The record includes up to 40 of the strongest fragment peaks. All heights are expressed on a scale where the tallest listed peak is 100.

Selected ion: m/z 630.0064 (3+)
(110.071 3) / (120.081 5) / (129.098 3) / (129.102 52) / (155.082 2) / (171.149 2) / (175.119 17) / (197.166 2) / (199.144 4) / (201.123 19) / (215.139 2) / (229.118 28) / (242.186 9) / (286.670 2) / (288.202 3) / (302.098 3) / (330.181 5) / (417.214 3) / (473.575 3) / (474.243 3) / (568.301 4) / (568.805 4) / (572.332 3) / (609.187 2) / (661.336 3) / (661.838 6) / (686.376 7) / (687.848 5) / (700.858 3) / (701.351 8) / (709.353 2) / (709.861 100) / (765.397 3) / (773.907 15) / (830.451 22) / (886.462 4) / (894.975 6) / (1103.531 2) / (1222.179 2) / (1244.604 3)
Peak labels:
175.119	y1
288.202	y2
572.332	y4
286.670	y4 2+
686.376	y5
661.336	y11 2+
709.861	y12 2+
773.907	y13 2+
830.451	y14 2+
894.975	y15 2+
229.118	b2
700.858	y12-H2O 2+
701.351	y12-NH3 2+
765.397	y13-NH3 2+
886.462	y15-NH3 2+
201.123	a2
155.082	internal-PG
215.139	internal-TL
242.186	internal-LK
110.071	imm H
120.081	imm F
Peptide: VELKPGETLNVNFHLR plus a sodium ion in place of a proton (+21.982 Da), site not determined
Confidence: 90%
Protein: Complement C3 (C3, Q2UVX4)
Location: 461-476
Protein's organism: Bos taurus

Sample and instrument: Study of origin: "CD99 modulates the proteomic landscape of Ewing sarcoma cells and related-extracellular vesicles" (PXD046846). The sample was prepared from Homo sapiens. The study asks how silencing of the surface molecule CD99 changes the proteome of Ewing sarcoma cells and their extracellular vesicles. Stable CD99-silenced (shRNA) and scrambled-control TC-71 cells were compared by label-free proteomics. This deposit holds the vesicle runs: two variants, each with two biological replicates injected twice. Recorded for this sample: strain: TC-71; material: extracellular vesicles from cell culture medium; health: Ewing sarcoma; medium: IMDM with 10% vesicle-depleted fetal bovine serum; time: 24 h conditioning; extract: RIPA lysate, tryptic digest. Digest: trypsin. Instrument of acquisition: Q Exactive.